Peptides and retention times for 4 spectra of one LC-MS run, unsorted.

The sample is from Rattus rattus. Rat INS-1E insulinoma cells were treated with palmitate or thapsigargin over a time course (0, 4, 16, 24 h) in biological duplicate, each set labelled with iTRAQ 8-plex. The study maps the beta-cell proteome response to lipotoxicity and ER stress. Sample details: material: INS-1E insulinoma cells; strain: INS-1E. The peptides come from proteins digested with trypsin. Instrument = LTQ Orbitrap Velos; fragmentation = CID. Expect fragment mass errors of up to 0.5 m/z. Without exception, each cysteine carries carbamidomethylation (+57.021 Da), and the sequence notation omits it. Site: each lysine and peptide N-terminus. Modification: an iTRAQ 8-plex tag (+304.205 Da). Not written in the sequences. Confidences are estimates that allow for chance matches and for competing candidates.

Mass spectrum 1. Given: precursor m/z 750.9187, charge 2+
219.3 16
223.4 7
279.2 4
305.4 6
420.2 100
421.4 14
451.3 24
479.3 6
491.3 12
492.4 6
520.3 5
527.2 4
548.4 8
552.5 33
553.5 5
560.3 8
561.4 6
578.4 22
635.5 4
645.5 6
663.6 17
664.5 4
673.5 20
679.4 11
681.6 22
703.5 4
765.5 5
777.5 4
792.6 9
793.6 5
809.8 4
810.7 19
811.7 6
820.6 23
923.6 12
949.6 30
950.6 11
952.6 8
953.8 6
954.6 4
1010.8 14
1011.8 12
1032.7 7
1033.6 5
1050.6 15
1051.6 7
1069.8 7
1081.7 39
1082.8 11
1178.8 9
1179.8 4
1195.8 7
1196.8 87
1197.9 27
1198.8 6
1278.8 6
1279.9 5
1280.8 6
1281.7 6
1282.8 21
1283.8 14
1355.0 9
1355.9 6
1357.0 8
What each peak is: {"b1": 420.2, "b1 13C": 421.4, "y1": 451.3, "b2": 491.3, "y2": 552.5, "y2 13C": 553.5, "b3-H2O": 560.3, "b3": 578.4, "y3-H2O or a4": 663.6, "b4-H2O": 673.5, "y3": 681.6, "y4-H2O or a5": 792.6, "y4": 810.7, "y4 13C": 811.7, "b5": 820.6, "y5": 923.6, "b6": 949.6, "b6 13C": 950.6, "y6": 1010.8, "b7-H2O": 1032.7, "b7-H2O 13C": 1033.6, "b7": 1050.6, "b7 13C": 1051.6, "y7": 1081.7, "y7 13C": 1082.8}
Candidates, best first:
1. DASLEETK (high)
Elution time: 22.1 minutes

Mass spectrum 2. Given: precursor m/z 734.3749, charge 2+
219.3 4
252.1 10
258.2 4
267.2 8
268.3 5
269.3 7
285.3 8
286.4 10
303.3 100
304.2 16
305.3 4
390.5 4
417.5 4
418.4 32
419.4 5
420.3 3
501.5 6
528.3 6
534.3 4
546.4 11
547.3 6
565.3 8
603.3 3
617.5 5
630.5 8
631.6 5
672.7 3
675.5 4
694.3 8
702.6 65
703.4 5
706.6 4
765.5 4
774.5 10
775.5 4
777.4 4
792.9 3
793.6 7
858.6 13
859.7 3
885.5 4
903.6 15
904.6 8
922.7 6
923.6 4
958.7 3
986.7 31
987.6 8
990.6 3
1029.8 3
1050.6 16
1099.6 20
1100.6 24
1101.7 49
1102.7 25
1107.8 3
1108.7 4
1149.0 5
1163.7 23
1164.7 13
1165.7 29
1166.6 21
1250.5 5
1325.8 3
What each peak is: {"y2-H2O": 285.3, "y2": 303.3, "a1": 390.5, "b1 or y3": 418.4, "y4-H2O": 528.3, "y4": 546.4, "b2": 565.3, "y5": 675.5, "b3": 694.3, "a4": 765.5, "y6": 774.5, "b4": 793.6, "y7-H2O": 885.5, "y7": 903.6, "y7 13C": 904.6, "b5": 922.7, "b5 13C": 923.6, "y8": 1050.6, "b7": 1165.7, "b7 13C": 1166.6}
Candidates, best first:
1. LM[Oxidation]EVEQDQR (high)
Elution time: 33.0 minutes

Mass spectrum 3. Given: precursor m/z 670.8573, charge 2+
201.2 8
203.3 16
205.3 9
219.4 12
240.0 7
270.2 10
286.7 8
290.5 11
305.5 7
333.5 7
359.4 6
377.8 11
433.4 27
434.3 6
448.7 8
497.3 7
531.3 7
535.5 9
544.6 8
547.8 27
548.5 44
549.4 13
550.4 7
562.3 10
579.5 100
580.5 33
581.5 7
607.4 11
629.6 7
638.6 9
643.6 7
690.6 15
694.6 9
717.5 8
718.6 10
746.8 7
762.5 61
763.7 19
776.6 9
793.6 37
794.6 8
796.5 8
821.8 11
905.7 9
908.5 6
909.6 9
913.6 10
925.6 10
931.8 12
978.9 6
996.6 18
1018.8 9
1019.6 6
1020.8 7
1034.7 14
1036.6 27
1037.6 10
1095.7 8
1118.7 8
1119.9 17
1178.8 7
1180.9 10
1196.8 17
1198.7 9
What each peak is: {"y5^2+": 290.5, "b1": 433.4, "b1 13C": 434.3, "y5-NH3": 562.3, "y5": 579.5, "y5 13C": 580.5, "b3-H2O": 629.6, "y6": 694.6, "b4": 762.5, "b4 13C": 763.7, "y8": 908.5, "b5": 909.6, "b7-NH3": 1020.8}
Candidates, best first:
1. QTLDFAGER (fairly high)
Elution time: 27.2 minutes

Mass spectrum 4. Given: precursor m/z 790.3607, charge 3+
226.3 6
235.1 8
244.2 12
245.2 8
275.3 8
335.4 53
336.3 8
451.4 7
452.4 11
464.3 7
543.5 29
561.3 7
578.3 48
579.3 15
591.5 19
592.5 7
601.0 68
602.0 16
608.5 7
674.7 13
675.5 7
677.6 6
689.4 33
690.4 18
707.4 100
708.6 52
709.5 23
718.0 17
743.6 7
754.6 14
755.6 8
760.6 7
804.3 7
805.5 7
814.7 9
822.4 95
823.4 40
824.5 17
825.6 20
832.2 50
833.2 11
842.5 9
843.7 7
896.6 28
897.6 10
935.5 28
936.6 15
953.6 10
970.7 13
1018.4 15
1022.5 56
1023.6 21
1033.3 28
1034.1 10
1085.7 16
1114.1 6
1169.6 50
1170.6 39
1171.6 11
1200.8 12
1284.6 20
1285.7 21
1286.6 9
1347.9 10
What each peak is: {"y2": 335.4, "b1": 452.4, "y3": 464.3, "b6^2+": 543.5, "y4-NH3": 561.3, "y4": 578.3, "y4 13C": 579.3, "b2-NH3": 591.5, "b2-NH3 13C": 592.5, "b7^2+": 601.0, "b2": 608.5, "b8^2+": 674.7, "y5-H2O": 689.4, "y5": 707.4, "y5 13C": 708.6, "b9^2+": 718.0, "a3": 743.6, "b3-NH3": 754.6, "b3-NH3 13C": 755.6, "y6-H2O": 804.3, "y6-NH3": 805.5, "y6": 822.4, "y6 13C": 823.4, "b4-NH3": 825.6, "b11^2+": 832.2, "b4": 842.5, "b12^2+": 896.6, "y7": 935.5, "y7 13C": 936.6, "b13^2+ or b5-NH3": 953.6, "b5": 970.7, "b14^2+": 1018.4, "y8": 1022.5, "y8 13C": 1023.6, "b6": 1085.7, "y9": 1169.6, "y9 13C": 1170.6, "b7": 1200.8, "y10": 1284.6, "b8": 1347.9}
Candidates, best first:
1. FRYAQDDFSLDENECR (high)
Elution time: 45.7 minutes